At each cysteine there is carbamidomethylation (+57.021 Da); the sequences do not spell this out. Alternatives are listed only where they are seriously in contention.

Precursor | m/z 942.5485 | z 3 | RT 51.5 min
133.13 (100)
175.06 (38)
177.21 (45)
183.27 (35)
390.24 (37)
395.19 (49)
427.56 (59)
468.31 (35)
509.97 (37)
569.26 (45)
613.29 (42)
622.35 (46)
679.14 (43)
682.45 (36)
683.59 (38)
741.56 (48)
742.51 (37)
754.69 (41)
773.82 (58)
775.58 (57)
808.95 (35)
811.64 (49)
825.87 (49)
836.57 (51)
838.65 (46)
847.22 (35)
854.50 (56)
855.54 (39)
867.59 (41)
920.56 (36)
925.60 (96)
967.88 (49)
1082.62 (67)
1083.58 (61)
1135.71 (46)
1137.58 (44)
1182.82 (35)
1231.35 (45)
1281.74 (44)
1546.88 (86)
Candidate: GDVKDLLLLDVVPLSLGIETLGAVFTK
ID confidence: 0.90
Modifications: none
Calculated monoisotopic mass: 2824.6201 Da
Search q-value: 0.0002
Precursor neutral mass: 2824.624 Da
Residues whose order the peaks leave open: G1-L7, L9-D10, P13-L16, G17-E19, T20-L21, G22-V24, F25-K27
Annotation: y3 395.19, y6 622.35, y8 836.57, y11 1135.71, y15^2+ 773.82, b7 741.56, b8 854.50, b10 1082.62, b8 isotope 855.54

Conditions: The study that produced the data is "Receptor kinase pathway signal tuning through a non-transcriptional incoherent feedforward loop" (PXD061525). The sample was sourced from Arabidopsis thaliana. Conditions of this sample: treatment: mock; material: seedlings; time: 2 h treatment; extract: anti-GFP immunoprecipitate, MAKR5 gel band 60-100 kDa. Proteins were proteolysed with trypsin. Instrument | Orbitrap Fusion. MS2 resolution: low (0.5 m/z tolerance).